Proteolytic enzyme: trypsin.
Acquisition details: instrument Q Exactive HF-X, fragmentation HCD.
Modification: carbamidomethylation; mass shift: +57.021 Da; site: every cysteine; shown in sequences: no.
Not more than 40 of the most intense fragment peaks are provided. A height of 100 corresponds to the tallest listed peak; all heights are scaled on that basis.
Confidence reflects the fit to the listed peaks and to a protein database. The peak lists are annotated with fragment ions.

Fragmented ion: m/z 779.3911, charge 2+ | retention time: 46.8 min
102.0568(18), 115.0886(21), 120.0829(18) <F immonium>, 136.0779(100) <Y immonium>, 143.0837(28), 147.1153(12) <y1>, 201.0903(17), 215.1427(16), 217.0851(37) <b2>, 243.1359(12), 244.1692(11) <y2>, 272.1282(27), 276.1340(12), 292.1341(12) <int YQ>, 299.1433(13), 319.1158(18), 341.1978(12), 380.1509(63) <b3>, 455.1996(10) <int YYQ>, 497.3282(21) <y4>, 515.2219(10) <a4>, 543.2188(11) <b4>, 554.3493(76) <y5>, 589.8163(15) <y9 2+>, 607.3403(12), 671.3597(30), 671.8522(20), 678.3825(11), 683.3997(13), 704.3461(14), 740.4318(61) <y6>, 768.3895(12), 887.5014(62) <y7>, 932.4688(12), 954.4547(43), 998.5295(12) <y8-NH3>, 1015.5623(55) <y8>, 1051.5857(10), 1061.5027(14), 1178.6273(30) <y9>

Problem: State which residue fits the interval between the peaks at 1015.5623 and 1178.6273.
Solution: The gap amounts to 163.0650; the matching residue is tyrosine (Y) at residue mass 163.0633.

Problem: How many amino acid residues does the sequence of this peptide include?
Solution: The peptide has 12 residues.

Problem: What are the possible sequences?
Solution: TDYYQFWGPRPK
Posterior probability: 99%

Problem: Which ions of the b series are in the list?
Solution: b2, b3 and b4.